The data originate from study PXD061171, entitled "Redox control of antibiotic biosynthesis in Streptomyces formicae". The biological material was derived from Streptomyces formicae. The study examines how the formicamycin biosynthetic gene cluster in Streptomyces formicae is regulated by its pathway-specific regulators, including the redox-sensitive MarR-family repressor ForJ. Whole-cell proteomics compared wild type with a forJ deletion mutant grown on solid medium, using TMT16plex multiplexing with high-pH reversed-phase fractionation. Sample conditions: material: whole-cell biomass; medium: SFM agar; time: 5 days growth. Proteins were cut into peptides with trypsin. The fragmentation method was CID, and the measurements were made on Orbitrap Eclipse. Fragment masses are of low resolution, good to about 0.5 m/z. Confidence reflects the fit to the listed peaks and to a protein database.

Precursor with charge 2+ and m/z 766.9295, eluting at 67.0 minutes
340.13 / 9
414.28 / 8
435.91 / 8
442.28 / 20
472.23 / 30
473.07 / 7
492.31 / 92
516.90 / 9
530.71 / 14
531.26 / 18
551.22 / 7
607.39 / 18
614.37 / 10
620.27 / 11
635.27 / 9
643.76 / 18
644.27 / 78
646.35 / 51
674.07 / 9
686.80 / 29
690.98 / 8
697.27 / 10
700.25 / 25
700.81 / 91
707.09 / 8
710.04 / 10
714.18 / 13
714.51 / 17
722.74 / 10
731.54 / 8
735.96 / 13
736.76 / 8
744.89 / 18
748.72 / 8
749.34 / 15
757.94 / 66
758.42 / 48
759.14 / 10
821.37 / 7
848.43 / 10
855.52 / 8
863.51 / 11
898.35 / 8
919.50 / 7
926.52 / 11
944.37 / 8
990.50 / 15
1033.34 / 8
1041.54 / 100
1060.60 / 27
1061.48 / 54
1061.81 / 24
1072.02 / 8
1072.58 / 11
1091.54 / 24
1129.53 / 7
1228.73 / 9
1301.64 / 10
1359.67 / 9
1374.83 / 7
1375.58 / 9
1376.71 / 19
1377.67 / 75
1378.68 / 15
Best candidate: (tmtpro)-HTAAGLADLFGR, firm
PTMs: a TMTpro tag on the N-terminus; Monoisotopic mass: 1531.8432 Da; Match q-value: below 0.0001; Source protein: O-methyltransferase (KY5_6672c, A0A291QIR9); Location: 308-319; Organism: Streptomyces formicae; Observed mass: 1531.844 Da
Assignments:
414.28: a1
442.28: b1
492.31: y4
607.39: y5
614.37: b3
714.51: a5
757.94: p-H2O^2+
848.43: y8
855.52: b6
919.50: y9
926.52: b7
990.50: y10
1041.54: b8
1091.54: y11
1301.64: b10